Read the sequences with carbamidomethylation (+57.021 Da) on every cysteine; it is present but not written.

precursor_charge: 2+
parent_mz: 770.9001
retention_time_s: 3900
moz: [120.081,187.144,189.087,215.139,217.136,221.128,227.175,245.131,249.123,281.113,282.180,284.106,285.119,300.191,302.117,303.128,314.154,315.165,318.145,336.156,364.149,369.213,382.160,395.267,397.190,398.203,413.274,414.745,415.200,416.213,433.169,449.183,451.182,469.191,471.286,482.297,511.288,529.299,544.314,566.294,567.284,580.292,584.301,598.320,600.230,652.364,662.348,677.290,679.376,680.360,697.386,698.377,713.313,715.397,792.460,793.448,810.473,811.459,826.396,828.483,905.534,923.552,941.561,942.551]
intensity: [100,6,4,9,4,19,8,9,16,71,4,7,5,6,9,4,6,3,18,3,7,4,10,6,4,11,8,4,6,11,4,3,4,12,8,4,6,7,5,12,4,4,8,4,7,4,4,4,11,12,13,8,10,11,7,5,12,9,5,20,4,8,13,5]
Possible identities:
- LTNSLSVILMSTFD | 0.99
Modified residues: none
Calculated monoisotopic mass: 1539.7854 Da
Share of listed intensity explained: 76%
Cleavages seen: 9 of 13
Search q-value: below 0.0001
Residues the ladder does not order: L1-T2, N3-S4, S6-V7, F13-D14
Matched peaks:
- 120.081: Imm-F
- 281.113: y2
- 828.483: b8
- 221.128: internal-TF-CO
- 318.145: internal-STF-H2O
- 249.123: internal-TF
- 697.386: b7-H2O
- 941.561: b9
- 810.473: b8-H2O
- 469.191: y4
- 398.203: b4-H2O
- 715.397: b7
- 416.213: b4
- 382.160: y3
- 713.313: y6
- 811.459: b8-NH3
- 215.139: b2
- 245.131: internal-LM
- 227.175: internal-IL
- 413.274: internal-LSVI
- 923.552: b9-H2O
- 698.377: b7-NH3
- 600.230: y5
- 529.299: b5
- 364.149: y3-H2O
- 300.191: internal-LSV
- 511.288: b5-H2O
- 187.144: a2
- 285.119: internal-TNS-H2O
- 826.396: y7
- 282.180: internal-LSV-H2O
- 217.136: internal-LM-CO
- 451.182: y4-H2O
- 598.320: b6-H2O
- 303.128: internal-TNS
- 189.087: internal-ST
- 336.156: internal-STF
- 315.165: internal-NSL

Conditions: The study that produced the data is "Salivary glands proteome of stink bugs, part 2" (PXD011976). The sample is from Nezara viridula. Salivary gland proteomes of two phytophagous stink bugs, the invasive brown marmorated stink bug and the native southern green stink bug, were characterised by LC-MS/MS to compare salivary protein functions relevant to plant-insect interactions. This part of the dataset holds the southern green stink bug sample. Conditions of this sample: material: salivary glands; sex and stage: mature female; extract: soluble protein extract, trypsin digest. Peptides were produced with trypsin as the protease. MS/MS acquired on Q Exactive Plus.